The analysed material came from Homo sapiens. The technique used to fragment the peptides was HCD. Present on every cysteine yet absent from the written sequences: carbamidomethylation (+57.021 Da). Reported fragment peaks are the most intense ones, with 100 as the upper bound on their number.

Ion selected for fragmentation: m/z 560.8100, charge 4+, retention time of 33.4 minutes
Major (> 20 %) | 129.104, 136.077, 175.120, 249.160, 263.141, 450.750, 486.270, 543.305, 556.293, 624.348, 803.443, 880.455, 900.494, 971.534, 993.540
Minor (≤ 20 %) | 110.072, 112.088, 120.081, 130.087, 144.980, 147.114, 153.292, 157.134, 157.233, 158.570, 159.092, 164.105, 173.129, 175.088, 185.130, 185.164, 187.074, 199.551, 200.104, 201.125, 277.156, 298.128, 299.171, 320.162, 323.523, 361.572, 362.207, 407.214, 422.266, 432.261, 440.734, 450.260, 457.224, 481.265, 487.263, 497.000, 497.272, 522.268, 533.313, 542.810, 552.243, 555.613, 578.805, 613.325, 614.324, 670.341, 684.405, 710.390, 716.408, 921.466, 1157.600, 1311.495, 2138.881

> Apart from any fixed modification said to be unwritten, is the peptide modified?
Negative.

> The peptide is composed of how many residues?
Residue count: 20.

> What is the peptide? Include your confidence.
ISLKHGDEIYIAPSGVQKER
Certainty: 99%
Next best: n/a

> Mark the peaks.
Imm-H	110.07
Imm-R-17	112.09
Imm-Y	136.08
internal IA-28	157.13
a2	173.13
y1	175.12
internal IA	185.13
b2	201.13
internal IY-28	249.16
internal IY	277.16
y10^3	362.21
y3	432.26
b8^2	440.73
y8^2	450.75
y9^2	486.27
b9^2	497.27
y10^2	542.81
b10^2	578.81
y11^2	624.35
b13-18^2	710.39
y6	716.41
y7	803.44
b8	880.46
y8	900.49
y9	971.53
b9	993.54

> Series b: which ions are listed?
b2, b8, b9 and b10.

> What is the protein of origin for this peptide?
Methylthioribulose-1-phosphate dehydratase (APIP, Q96GX9), residues 48 to 67.